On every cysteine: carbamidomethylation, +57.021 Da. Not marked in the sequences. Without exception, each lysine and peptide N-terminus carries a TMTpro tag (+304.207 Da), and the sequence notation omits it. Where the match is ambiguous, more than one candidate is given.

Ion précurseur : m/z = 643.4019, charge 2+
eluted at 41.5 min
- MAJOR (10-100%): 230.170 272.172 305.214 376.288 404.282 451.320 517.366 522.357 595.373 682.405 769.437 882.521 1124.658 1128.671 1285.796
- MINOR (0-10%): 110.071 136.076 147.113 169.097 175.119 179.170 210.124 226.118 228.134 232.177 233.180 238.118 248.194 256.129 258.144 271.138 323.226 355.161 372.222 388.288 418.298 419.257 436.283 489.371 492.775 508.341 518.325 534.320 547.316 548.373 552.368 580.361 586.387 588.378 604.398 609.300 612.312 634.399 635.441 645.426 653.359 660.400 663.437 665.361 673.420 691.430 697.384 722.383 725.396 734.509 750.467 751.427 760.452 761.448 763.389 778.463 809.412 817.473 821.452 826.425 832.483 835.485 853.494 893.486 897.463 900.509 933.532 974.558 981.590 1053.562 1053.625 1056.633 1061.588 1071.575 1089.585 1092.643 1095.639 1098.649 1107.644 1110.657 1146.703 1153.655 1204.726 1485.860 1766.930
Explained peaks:
y1 +K	451.320
y2 +G	508.341
y3 +S	595.373
y4 +S	682.405
y5 +S	769.437
y6 +L	882.521
b1 +V	404.282
b2 +L	517.366
b3 +S	604.398
b4 +S	691.430
b5 +S	778.463
b6 +G	835.485
y5-18	751.427
b3-18	586.387
b4-18	673.420
b5-18	760.452
b6-18	817.473
a1	376.288
a2	489.371
a4	663.437
a5	750.467
parent-18^2	634.399
parent	1285.796
intact tag	305.214
Best candidate: VLSSSGK
ID confidence: confident, 99%
PTMs: only the fixed ones; Precursor error: -0.5 ppm; Matched intensity: 43%; Bonds covered: 6 of 6; Protein match: Striated muscle-specific serine/threonine-protein kinase (Speg, Q63638); Residues: 1364-1370; Organism: Rattus norvegicus; Measured neutral mass: 1284.789 Da; Residues whose order the peaks leave open: none

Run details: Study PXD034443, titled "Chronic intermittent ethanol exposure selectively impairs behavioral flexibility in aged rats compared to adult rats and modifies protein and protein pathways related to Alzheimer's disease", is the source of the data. The sample comes from Rattus norvegicus. Sample conditions: material: hippocampus; time: aged (70 weeks old at start); tmt mix: ethanol gavage and water gavage rats; fraction: 14. Digest: trypsin. Spectrometer: Q Exactive HF.